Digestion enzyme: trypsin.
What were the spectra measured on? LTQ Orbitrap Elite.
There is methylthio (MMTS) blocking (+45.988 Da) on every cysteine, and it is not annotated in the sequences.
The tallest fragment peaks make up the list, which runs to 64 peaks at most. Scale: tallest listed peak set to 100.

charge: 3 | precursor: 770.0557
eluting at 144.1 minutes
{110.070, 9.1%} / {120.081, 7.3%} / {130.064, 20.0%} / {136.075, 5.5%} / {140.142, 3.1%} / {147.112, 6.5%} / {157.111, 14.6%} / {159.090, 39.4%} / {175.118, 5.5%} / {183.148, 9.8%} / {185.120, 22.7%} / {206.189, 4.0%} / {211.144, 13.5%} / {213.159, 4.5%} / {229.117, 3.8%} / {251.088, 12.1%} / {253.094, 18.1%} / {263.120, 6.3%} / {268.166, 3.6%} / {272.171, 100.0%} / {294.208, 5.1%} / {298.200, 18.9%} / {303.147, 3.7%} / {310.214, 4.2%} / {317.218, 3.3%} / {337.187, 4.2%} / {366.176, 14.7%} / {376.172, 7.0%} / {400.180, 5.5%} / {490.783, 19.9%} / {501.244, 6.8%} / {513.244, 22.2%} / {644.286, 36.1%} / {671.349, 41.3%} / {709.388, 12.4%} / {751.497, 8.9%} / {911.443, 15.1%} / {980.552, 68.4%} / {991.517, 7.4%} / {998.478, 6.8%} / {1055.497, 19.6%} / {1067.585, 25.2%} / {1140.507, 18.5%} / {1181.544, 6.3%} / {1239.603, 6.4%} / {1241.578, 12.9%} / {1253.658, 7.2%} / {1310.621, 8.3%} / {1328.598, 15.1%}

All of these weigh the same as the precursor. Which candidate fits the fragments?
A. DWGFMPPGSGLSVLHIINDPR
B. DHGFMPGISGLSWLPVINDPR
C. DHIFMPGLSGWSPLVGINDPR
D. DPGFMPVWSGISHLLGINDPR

The answer is C, DHIFMPGLSGWSPLVGINDPR.

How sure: 0.99
Explained peaks: 175.118: y1, 272.171: y2, 501.244: y4, 671.349: y6, 980.552: y9, 490.783: y9^2, 1067.585: y10, 1253.658: y11, 253.094: b2, 366.176: b3, 513.244: b4, 644.286: b5, 911.443: b8, 998.478: b9, 1055.497: b10, 1241.578: b11, 1328.598: b12, 183.148: internal PL-CO, 211.144: internal PL, 213.159: internal LV, 268.166: internal PGL, 310.214: internal PLV, 376.172: internal FMP, 400.180: internal GIND, 110.070: imm H, 120.081: imm F, 159.090: imm W